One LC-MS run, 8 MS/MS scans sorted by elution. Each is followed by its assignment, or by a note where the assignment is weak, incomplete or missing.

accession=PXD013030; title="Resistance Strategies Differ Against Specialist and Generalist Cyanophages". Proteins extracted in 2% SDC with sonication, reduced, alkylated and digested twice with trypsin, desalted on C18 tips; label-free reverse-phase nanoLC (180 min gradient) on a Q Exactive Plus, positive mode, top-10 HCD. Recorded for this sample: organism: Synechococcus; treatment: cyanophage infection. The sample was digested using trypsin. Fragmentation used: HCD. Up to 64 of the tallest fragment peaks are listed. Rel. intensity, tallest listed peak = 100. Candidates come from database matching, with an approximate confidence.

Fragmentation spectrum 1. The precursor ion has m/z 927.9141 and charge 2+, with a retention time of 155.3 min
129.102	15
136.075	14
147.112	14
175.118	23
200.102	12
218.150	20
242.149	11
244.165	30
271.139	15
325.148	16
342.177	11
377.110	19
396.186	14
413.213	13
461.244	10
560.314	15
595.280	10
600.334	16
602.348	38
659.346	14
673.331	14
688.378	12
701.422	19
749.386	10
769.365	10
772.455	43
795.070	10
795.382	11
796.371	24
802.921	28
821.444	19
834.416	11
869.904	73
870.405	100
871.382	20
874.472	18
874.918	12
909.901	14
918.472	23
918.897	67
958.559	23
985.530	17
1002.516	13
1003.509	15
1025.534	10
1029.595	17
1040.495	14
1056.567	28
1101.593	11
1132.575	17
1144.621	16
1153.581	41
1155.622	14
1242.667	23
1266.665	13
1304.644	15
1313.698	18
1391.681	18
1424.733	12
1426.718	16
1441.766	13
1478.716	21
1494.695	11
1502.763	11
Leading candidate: TN[+0.9840]C[+57.0215]SSC[+57.0215]DASVAVGDLVAK
Confidence: very strong, 98%
Runners-up: none found
PTMs: deamidation on N2, carbamidomethylation on C3 and carbamidomethylation on C6
Mass error: +0.1 ppm
Explained intensity: 27%
Neutral mass: 1853.814 Da
Labelled peaks:
129.102	15 (y1-H2O)
136.075	14 (?)
147.112	14 (y1)
175.118	23 (?)
200.102	12 (?)
218.150	20 (y2)
242.149	11 (?)
244.165	30 (?)
271.139	15 (?)
325.148	16 (?)
342.177	11 (?)
377.110	19 (b3)
396.186	14 (?)
413.213	13 (?)
461.244	10 (?)
560.314	15 (?)
595.280	10 (?)
600.334	16 (?)
602.348	38 (y6)
659.346	14 (?)
673.331	14 (?)
688.378	12 (?)
701.422	19 (y7)
749.386	10 (?)
769.365	10 (?)
772.455	43 (y8)
795.070	10 (?)
795.382	11 (?)
796.371	24 (?)
802.921	28 (?)
821.444	19 (?)
834.416	11 (?)
869.904	73 (?)
870.405	100 (?)
871.382	20 (?)
874.472	18 (?)
874.918	12 (?)
909.901	14 (?)
918.472	23 (?)
918.897	67 (prec-H2O²⁺)
958.559	23 (y10)
985.530	17 (?)
1002.516	13 (?)
1003.509	15 (?)
1025.534	10 (?)
1029.595	17 (y11)
1040.495	14 (?)
1056.567	28 (?)
1101.593	11 (?)
1132.575	17 (?)
1144.621	16 (y12)
1153.581	41 (?)
1155.622	14 (?)
1242.667	23 (?)
1266.665	13 (?)
1304.644	15 (y13)
1313.698	18 (?)
1391.681	18 (y14)
1424.733	12 (?)
1426.718	16 (?)
1441.766	13 (?)
1478.716	21 (y15)
1494.695	11 (?)
1502.763	11 (?)

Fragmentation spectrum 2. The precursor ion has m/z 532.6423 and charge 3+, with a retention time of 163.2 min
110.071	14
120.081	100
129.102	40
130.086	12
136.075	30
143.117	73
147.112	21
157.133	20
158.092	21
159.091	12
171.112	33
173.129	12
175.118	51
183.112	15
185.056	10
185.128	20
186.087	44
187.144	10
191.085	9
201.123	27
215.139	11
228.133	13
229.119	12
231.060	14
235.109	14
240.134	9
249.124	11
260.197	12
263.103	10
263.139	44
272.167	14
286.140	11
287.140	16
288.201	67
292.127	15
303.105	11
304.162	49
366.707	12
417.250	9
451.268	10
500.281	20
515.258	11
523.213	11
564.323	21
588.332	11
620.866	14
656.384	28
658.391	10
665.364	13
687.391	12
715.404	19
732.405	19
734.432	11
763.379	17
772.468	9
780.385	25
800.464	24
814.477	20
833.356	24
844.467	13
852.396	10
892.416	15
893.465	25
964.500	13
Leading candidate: [+57.0215]-AGVALAEIVSKPDLR
Confidence: strong, 85%
Runners-up: something else - very weak, 15%
PTMs: carbamidomethylation on the N-terminus
Mass error: +0.5 ppm
Explained intensity: 25%
Neutral mass: 1594.905 Da
Labelled peaks:
110.071	14 (?)
120.081	100 (?)
129.102	40 (?)
130.086	12 (?)
136.075	30 (?)
143.117	73 (?)
147.112	21 (?)
157.133	20 (?)
158.092	21 (a2)
159.091	12 (?)
171.112	33 (?)
173.129	12 (?)
175.118	51 (y1)
183.112	15 (?)
185.056	10 (?)
185.128	20 (?)
186.087	44 (b2)
187.144	10 (?)
191.085	9 (?)
201.123	27 (?)
215.139	11 (?)
228.133	13 (internal GVA)
229.119	12 (?)
231.060	14 (?)
235.109	14 (?)
240.134	9 (?)
249.124	11 (?)
260.197	12 (?)
263.103	10 (?)
263.139	44 (?)
272.167	14 (?)
286.140	11 (?)
287.140	16 (?)
288.201	67 (y2)
292.127	15 (?)
303.105	11 (?)
304.162	49 (?)
366.707	12 (?)
417.250	9 (?)
451.268	10 (b5-H2O)
500.281	20 (y4)
515.258	11 (?)
523.213	11 (?)
564.323	21 (y10²⁺)
588.332	11 (?)
620.866	14 (y11²⁺)
656.384	28 (y12²⁺)
658.391	10 (?)
665.364	13 (?)
687.391	12 (?)
715.404	19 (y6)
732.405	19 (?)
734.432	11 (y14²⁺)
763.379	17 (?)
772.468	9 (?)
780.385	25 (?)
800.464	24 (?)
814.477	20 (y7)
833.356	24 (?)
844.467	13 (?)
852.396	10 (?)
892.416	15 (?)
893.465	25 (?)
964.500	13 (?)

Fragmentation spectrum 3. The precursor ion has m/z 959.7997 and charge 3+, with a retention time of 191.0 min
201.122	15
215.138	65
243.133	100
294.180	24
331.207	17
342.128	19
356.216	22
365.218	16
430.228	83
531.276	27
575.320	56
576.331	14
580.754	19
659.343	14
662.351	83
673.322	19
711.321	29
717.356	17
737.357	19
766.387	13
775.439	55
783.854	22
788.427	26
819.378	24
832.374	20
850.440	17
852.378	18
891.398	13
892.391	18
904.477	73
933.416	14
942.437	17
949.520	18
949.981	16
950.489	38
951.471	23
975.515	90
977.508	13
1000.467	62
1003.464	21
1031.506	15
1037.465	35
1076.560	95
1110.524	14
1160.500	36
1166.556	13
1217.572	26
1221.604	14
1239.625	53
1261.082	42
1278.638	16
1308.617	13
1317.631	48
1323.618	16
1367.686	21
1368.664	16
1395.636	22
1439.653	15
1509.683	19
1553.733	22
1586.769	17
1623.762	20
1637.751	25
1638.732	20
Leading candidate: LELSSQNVHWEGEGAYTAEISPSMLK picked at isotope +1
Confidence: very strong, 99%
Runners-up: none found
PTMs: none
Explained intensity: 55%
Neutral mass: 2876.377 Da (M+1 peak)
Labelled peaks:
201.122	15 (internal LS)
215.138	65 (a2)
243.133	100 (b2)
294.180	24 (?)
331.207	17 (?)
342.128	19 (?)
356.216	22 (b3)
365.218	16 (?)
430.228	83 (?)
531.276	27 (?)
575.320	56 (y5)
576.331	14 (?)
580.754	19 (?)
659.343	14 (?)
662.351	83 (y6)
673.322	19 (?)
711.321	29 (?)
717.356	17 (?)
737.357	19 (?)
766.387	13 (?)
775.439	55 (y7)
783.854	22 (b14²⁺)
788.427	26 (?)
819.378	24 (b15²⁺)
832.374	20 (?)
850.440	17 (?)
852.378	18 (?)
891.398	13 (?)
892.391	18 (b16-NH3²⁺)
904.477	73 (y8)
933.416	14 (?)
942.437	17 (?)
949.520	18 (?)
949.981	16 (?)
950.489	38 (?)
951.471	23 (?)
975.515	90 (y9)
977.508	13 (?)
1000.467	62 (?)
1003.464	21 (y18²⁺)
1031.506	15 (?)
1037.465	35 (?)
1076.560	95 (y10)
1110.524	14 (?)
1160.500	36 (?)
1166.556	13 (?)
1217.572	26 (y22²⁺)
1221.604	14 (y11-H2O)
1239.625	53 (y11)
1261.082	42 (y23²⁺)
1278.638	16 (?)
1308.617	13 (y24-H2O²⁺)
1317.631	48 (y24²⁺)
1323.618	16 (b11)
1367.686	21 (y13)
1368.664	16 (?)
1395.636	22 (?)
1439.653	15 (?)
1509.683	19 (b13)
1553.733	22 (y15)
1586.769	17 (?)
1623.762	20 (?)
1637.751	25 (b15)
1638.732	20 (?)

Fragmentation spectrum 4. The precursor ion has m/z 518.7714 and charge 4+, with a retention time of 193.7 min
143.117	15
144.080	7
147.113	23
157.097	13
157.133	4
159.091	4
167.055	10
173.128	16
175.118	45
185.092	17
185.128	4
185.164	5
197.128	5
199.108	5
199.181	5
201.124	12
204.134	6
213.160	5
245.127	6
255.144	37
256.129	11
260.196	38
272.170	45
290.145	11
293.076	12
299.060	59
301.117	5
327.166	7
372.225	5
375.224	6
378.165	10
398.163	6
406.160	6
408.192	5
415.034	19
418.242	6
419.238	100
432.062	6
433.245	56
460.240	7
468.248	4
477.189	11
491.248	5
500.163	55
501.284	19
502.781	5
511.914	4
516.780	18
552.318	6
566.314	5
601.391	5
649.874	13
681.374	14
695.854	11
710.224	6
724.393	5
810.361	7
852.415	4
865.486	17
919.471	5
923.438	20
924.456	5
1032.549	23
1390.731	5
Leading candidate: SPAAGKPFYLVGSDYVFPR picked at isotope +1
Confidence: very strong, 99%
Runners-up: none found
PTMs: none
Explained intensity: 52%
Neutral mass: 2071.056 Da (M+1 peak)
Labelled peaks:
143.117	15 (?)
144.080	7 (?)
147.113	23 (?)
157.097	13 (a2)
157.133	4 (?)
159.091	4 (?)
167.055	10 (?)
173.128	16 (?)
175.118	45 (y1)
185.092	17 (b2)
185.128	4 (?)
185.164	5 (internal LV-CO)
197.128	5 (?)
199.108	5 (?)
199.181	5 (?)
201.124	12 (?)
204.134	6 (?)
213.160	5 (internal LV)
245.127	6 (internal PF)
255.144	37 (y2-NH3)
256.129	11 (b3)
260.196	38 (?)
272.170	45 (y2)
290.145	11 (?)
293.076	12 (?)
299.060	59 (?)
301.117	5 (?)
327.166	7 (b4)
372.225	5 (?)
375.224	6 (?)
378.165	10 (internal DYV)
398.163	6 (?)
406.160	6 (?)
408.192	5 (internal PFY)
415.034	19 (?)
418.242	6 (?)
419.238	100 (y3)
432.062	6 (?)
433.245	56 (internal YLVG)
460.240	7 (b9²⁺)
468.248	4 (?)
477.189	11 (?)
491.248	5 (?)
500.163	55 (?)
501.284	19 (y4-NH3)
502.781	5 (?)
511.914	4 (?)
516.780	18 (b10²⁺)
552.318	6 (?)
566.314	5 (b11²⁺)
601.391	5 (?)
649.874	13 (?)
681.374	14 (y5)
695.854	11 (b14²⁺)
710.224	6 (?)
724.393	5 (?)
810.361	7 (?)
852.415	4 (?)
865.486	17 (?)
919.471	5 (b9)
923.438	20 (y8-NH3)
924.456	5 (?)
1032.549	23 (b10)
1390.731	5 (?)

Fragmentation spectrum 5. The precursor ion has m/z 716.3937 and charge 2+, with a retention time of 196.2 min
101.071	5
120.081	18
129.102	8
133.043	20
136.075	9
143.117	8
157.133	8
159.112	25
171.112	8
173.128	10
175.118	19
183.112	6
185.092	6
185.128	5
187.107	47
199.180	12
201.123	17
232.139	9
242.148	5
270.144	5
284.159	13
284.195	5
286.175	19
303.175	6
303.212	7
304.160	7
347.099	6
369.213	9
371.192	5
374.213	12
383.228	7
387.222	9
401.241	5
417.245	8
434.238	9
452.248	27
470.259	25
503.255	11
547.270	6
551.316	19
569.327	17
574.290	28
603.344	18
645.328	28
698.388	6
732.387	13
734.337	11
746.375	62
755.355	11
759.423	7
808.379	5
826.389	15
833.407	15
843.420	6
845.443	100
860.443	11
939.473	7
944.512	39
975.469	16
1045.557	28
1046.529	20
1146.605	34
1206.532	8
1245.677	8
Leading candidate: no peptide assigned
Neutral mass: 1430.773 Da

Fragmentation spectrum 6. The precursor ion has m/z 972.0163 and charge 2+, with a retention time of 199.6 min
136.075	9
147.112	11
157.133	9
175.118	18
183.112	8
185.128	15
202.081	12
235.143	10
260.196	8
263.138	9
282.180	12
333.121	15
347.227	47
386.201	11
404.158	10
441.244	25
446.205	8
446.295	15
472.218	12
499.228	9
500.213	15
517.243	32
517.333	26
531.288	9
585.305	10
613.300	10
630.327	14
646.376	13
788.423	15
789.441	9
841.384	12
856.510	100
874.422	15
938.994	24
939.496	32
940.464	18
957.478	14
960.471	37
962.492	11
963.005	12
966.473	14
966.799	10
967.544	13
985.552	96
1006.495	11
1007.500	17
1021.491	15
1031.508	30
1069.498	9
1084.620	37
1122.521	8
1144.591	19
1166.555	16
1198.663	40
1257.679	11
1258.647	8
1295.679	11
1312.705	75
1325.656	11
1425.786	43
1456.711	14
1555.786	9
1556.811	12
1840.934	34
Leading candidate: LASNMLNNVEPLEAVSLK picked at isotope +1
Confidence: very strong, 99%
Runners-up: none found
PTMs: none
Explained intensity: 62%
Neutral mass: 1942.018 Da (M+1 peak)
Labelled peaks:
136.075	9 (?)
147.112	11 (y1)
157.133	9 (a2)
175.118	18 (?)
183.112	8 (?)
185.128	15 (b2)
202.081	12 (internal SN)
235.143	10 (?)
260.196	8 (y2)
263.138	9 (?)
282.180	12 (?)
333.121	15 (internal SNM)
347.227	47 (y3)
386.201	11 (b4)
404.158	10 (internal ASNM)
441.244	25 (internal LNNV)
446.205	8 (internal SNML)
446.295	15 (y4)
472.218	12 (?)
499.228	9 (b5-H2O)
500.213	15 (b5-NH3)
517.243	32 (b5)
517.333	26 (y5)
531.288	9 (?)
585.305	10 (?)
613.300	10 (b6-NH3)
630.327	14 (b6)
646.376	13 (y6)
788.423	15 (?)
789.441	9 (?)
841.384	12 (b8-NH3)
856.510	100 (y8)
874.422	15 (?)
938.994	24 (?)
939.496	32 (?)
940.464	18 (?)
957.478	14 (b9)
960.471	37 (?)
962.492	11 (?)
963.005	12 (prec-NH3²⁺)
966.473	14 (?)
966.799	10 (?)
967.544	13 (y9-H2O)
985.552	96 (y9)
1006.495	11 (?)
1007.500	17 (?)
1021.491	15 (?)
1031.508	30 (?)
1069.498	9 (b10-NH3)
1084.620	37 (y10)
1122.521	8 (?)
1144.591	19 (?)
1166.555	16 (b11-NH3)
1198.663	40 (y11)
1257.679	11 (?)
1258.647	8 (?)
1295.679	11 (y12-NH3)
1312.705	75 (y12)
1325.656	11 (?)
1425.786	43 (y13)
1456.711	14 (?)
1555.786	9 (?)
1556.811	12 (?)
1840.934	34 (?)

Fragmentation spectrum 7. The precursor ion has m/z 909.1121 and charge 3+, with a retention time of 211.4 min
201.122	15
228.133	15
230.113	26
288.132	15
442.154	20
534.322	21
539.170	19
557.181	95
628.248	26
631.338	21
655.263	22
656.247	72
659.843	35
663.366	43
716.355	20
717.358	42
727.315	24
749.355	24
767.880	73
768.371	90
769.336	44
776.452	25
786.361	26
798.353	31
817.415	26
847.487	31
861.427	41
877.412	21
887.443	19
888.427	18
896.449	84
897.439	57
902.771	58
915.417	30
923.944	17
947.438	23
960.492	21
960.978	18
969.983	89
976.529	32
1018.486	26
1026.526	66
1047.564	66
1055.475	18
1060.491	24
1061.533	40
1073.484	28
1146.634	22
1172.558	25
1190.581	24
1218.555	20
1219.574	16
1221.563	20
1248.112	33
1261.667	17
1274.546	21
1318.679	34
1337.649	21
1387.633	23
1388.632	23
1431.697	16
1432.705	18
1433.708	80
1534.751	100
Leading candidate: QTGGDDVLFGTVTN[+0.9840]GDVAEAIESATKK picked at isotope +1
Confidence: strong, 90%
Runners-up: none found
PTMs: deamidation on N14
Explained intensity: 66%
Neutral mass: 2724.314 Da (M+1 peak)
Labelled peaks:
201.122	15 (internal TV)
228.133	15 (?)
230.113	26 (b2)
288.132	15 (?)
442.154	20 (b5-NH3)
534.322	21 (y5)
539.170	19 (?)
557.181	95 (b6-NH3)
628.248	26 (?)
631.338	21 (y12²⁺)
655.263	22 (b7-H2O)
656.247	72 (b7-NH3)
659.843	35 (y13²⁺)
663.366	43 (y6)
716.355	20 (?)
717.358	42 (y14²⁺)
727.315	24 (?)
749.355	24 (?)
767.880	73 (y15²⁺)
768.371	90 (?)
769.336	44 (b8-NH3)
776.452	25 (y7)
786.361	26 (b8)
798.353	31 (?)
817.415	26 (y16²⁺)
847.487	31 (y8)
861.427	41 (?)
877.412	21 (?)
887.443	19 (y18-H2O²⁺)
888.427	18 (?)
896.449	84 (y18²⁺)
897.439	57 (?)
902.771	58 (prec-H2O³⁺)
915.417	30 (b9-H2O)
923.944	17 (?)
947.438	23 (?)
960.492	21 (?)
960.978	18 (y19-H2O²⁺)
969.983	89 (y19²⁺)
976.529	32 (y9)
1018.486	26 (?)
1026.526	66 (y20²⁺)
1047.564	66 (y10)
1055.475	18 (?)
1060.491	24 (?)
1061.533	40 (?)
1073.484	28 (b11-H2O)
1146.634	22 (y11)
1172.558	25 (b12-H2O)
1190.581	24 (?)
1218.555	20 (?)
1219.574	16 (?)
1221.563	20 (?)
1248.112	33 (y25²⁺)
1261.667	17 (y12)
1274.546	21 (?)
1318.679	34 (y13)
1337.649	21 (?)
1387.633	23 (?)
1388.632	23 (b14-H2O)
1431.697	16 (?)
1432.705	18 (?)
1433.708	80 (y14)
1534.751	100 (y15)

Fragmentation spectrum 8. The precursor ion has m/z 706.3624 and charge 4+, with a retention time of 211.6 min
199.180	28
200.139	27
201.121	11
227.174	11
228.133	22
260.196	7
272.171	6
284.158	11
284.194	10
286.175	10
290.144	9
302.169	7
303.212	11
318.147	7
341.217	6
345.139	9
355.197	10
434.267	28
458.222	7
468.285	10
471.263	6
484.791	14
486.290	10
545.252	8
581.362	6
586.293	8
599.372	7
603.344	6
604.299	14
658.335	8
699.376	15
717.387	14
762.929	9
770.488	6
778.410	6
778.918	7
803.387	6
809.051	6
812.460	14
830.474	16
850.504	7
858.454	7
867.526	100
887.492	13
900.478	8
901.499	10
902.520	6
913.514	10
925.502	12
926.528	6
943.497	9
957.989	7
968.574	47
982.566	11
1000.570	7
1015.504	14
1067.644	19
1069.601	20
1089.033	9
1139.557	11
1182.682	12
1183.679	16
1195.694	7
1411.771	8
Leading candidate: IIGIM[+15.9949]TFDDGGEVDDKVIAVLADDKR picked at isotope +1
Confidence: moderate, 75%
Runners-up: IIGIM[+15.9949]TFDDGGEVDDKVIAVIADDKR picked at isotope +1 - very weak, 20%
I/L variants: identical fragment masses.
Neutral mass: 2821.420 Da (M+1 peak)
Labelled peaks, assuming the first:
199.180	28 (a2)
200.139	27 (?)
201.121	11 (?)
227.174	11 (b2)
228.133	22 (?)
260.196	7 (?)
272.171	6 (?)
284.158	11 (?)
284.194	10 (b3)
286.175	10 (?)
290.144	9 (?)
302.169	7 (?)
303.212	11 (y2)
318.147	7 (internal GIM[+15.9949])
341.217	6 (?)
345.139	9 (?)
355.197	10 (?)
434.267	28 (?)
458.222	7 (internal VDDK)
468.285	10 (?)
471.263	6 (?)
484.791	14 (?)
486.290	10 (?)
545.252	8 (?)
581.362	6 (b6-CH4SO)
586.293	8 (y5-H2O)
599.372	7 (?)
603.344	6 (?)
604.299	14 (y5)
658.335	8 (?)
699.376	15 (y6-H2O)
717.387	14 (y6)
762.929	9 (?)
770.488	6 (?)
778.410	6 (?)
778.918	7 (?)
803.387	6 (?)
809.051	6 (y22³⁺)
812.460	14 (?)
830.474	16 (?)
850.504	7 (?)
858.454	7 (?)
867.526	100 (?)
887.492	13 (y8)
900.478	8 (y17²⁺)
901.499	10 (?)
902.520	6 (?)
913.514	10 (?)
925.502	12 (?)
926.528	6 (?)
943.497	9 (?)
957.989	7 (y18²⁺)
968.574	47 (?)
982.566	11 (y9-H2O)
1000.570	7 (y9)
1015.504	14 (y19²⁺)
1067.644	19 (?)
1069.601	20 (?)
1089.033	9 (y20²⁺)
1139.557	11 (y21²⁺)
1182.682	12 (?)
1183.679	16 (?)
1195.694	7 (?)
1411.771	8 (?)